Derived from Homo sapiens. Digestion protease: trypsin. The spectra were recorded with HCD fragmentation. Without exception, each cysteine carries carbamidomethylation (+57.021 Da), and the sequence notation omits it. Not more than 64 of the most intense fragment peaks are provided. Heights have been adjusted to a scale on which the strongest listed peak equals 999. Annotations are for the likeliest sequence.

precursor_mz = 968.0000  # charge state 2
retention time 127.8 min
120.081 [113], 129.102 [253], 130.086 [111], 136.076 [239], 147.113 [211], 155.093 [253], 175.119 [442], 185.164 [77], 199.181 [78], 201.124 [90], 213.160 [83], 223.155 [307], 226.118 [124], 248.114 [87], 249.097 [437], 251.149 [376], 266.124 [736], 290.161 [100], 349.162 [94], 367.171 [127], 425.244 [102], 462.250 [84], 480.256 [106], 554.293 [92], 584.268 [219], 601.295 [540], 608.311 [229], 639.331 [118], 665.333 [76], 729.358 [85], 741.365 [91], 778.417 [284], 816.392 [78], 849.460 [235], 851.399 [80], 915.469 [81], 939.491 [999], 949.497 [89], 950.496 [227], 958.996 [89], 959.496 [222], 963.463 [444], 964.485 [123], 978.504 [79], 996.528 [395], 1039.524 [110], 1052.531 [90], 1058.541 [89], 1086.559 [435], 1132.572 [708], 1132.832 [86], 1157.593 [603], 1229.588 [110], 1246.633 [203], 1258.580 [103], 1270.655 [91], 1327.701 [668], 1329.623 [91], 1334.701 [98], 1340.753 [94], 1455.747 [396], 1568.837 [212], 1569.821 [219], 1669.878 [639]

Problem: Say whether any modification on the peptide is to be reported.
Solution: Yes, the peptide has deamidation on Q16.

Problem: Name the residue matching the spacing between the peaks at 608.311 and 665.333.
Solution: The gap is 57.022, which matches glycine (G), residue mass 57.021.

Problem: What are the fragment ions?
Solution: 175.119: y1, 601.295: y5, 729.358: y6, 939.491: y8, 1086.559: y9, 1157.593: y10, 1270.655: y11, 1327.701: y12, 1455.747: y13, 1568.837: y14, 1669.878: y15, 266.124: b2, 367.171: b3, 480.256: b4, 608.311: b5, 665.333: b6, 778.417: b7, 849.460: b8, 996.528: b9, 1334.701: b12, 584.268: y5-NH3, 248.114: b2-H2O, 249.097: b2-NH3, 349.162: b3-H2O, 462.250: b4-H2O, 978.504: b9-H2O, 958.996: precursor-H2O(2+), 959.496: precursor-NH3(2+), 226.118: int(QP), 120.081: immonium F

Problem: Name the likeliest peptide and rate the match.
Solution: HQTLQGLAFPLQPEAQ(deam)R
Probability: 0.99
Alternative assignments: none in contention

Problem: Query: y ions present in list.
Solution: y1, y5, y6, y8, y9, y10, y11, y12, y13, y14 and y15.

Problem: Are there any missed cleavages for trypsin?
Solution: Missed sites: 0.